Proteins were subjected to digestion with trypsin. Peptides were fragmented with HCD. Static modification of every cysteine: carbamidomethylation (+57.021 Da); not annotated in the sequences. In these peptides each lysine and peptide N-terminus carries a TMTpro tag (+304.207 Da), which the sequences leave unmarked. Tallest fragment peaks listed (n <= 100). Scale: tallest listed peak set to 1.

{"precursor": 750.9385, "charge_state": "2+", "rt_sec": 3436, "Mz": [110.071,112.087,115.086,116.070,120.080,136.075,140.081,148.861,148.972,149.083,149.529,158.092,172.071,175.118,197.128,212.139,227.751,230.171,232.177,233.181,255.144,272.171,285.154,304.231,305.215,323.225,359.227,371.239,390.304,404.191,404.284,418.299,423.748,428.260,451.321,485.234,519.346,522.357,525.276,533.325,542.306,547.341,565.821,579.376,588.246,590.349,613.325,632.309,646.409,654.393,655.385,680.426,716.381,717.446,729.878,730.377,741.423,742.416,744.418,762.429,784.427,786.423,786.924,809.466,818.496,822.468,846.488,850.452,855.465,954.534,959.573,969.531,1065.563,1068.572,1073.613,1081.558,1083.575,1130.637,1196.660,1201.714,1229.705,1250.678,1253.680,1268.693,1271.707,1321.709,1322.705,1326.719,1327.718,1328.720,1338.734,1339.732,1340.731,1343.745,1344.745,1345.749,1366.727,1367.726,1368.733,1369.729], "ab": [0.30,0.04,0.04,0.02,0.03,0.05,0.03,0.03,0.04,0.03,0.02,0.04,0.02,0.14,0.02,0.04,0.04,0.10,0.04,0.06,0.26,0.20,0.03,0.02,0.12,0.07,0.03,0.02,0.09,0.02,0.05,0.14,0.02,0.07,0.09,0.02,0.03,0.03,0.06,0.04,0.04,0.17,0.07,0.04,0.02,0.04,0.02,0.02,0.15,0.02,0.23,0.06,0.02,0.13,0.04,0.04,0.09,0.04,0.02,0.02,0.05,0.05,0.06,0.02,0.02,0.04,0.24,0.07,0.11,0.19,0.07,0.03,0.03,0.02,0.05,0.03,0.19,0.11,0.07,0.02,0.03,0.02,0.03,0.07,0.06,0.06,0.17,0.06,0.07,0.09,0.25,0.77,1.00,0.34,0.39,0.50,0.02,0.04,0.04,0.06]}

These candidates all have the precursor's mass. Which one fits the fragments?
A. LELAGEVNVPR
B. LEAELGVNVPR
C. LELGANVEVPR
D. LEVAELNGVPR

D, LEVAELNGVPR.

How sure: 0.99
Peak assignments: 175.118: y(1), 272.171: y(2), 371.239: y(3), 428.260: y(4), 542.306: y(5), 655.385: y(6), 784.427: y(7), 855.465: y(8), 954.534: y(9), 1083.575: y(10), 418.299: b(1), 547.341: b(2), 646.409: b(3), 717.446: b(4), 846.488: b(5), 959.573: b(6), 1073.613: b(7), 1130.637: b(8), 1229.705: b(9), 158.092: y(1)-NH3, 255.144: y(2)-NH3, 525.276: y(5)-NH3, 1065.563: y(10)-H2O, 390.304: a(1), 519.346: a(2), 818.496: a(5), 1201.714: a(9), 285.154: internal-LNG, 112.087: Imm-R-NH3, 305.215: tag ion